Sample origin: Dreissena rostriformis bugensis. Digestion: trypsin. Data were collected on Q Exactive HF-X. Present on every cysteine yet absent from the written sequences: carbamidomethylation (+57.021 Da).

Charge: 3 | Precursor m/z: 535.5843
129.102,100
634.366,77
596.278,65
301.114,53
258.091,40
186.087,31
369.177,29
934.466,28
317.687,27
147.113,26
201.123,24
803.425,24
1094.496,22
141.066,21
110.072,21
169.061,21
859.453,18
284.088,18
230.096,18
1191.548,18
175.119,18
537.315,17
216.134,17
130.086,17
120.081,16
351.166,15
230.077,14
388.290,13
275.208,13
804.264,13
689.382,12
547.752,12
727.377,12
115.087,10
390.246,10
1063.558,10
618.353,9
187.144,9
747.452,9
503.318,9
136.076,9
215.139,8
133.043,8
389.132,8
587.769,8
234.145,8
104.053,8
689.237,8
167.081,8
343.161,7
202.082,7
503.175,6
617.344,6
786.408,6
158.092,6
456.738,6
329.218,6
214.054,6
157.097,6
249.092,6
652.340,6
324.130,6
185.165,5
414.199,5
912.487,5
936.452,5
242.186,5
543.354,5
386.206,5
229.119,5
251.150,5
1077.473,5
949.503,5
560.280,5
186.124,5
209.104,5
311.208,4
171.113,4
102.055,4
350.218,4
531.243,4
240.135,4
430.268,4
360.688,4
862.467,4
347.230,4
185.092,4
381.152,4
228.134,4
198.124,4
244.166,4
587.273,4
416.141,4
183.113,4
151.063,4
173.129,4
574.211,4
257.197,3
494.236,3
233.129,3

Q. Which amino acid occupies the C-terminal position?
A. It is lysine (K).

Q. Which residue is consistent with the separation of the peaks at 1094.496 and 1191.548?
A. The gap amounts to 97.052; the matching residue is proline (P) at residue mass 97.053.

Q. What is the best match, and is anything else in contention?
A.
  ANDLPCMNADDLKK - very high, 99%

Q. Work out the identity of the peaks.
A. 104.053 (imm(M)), 129.102 (y1-H2O), 130.086 (y1-NH3), 133.043 (imm(C(cam))), 147.113 (y1), 158.092 (a2), 169.061 (b2-NH3), 186.087 (b2), 257.197 (y2-H2O), 275.208 (y2), 284.088 (b3-NH3), 301.114 (b3), 343.161 (internal-NDL), 386.206 (a4), 388.290 (y3), 389.132 (internal-PCM), 414.199 (b4), 416.141 (internal-NADD), 503.175 (internal-PCMN), 503.318 (y4), 547.752 (y9++), 574.211 (internal-PCMNA), 587.273 (y10-H2O++), 587.769 (y10-NH3++), 596.278 (y10++), 689.237 (internal-PCMNAD), 689.382 (y6), 803.425 (y7), 934.466 (y8), 1077.473 (y9-NH3), 1094.496 (y9), 1191.548 (y10)
Looks chimeric with: SKITLNSDIPFSKR, 3+, precursor 535.97. Ions: 175.119 (y1), 216.134 (b2), 329.218 (b3), 390.246 (y3), 430.268 (b4), 537.315 (y4), 543.354 (b5), 634.366 (y5), 747.452 (y6), 859.453 (b8), 949.503 (y8), 1063.558 (y9)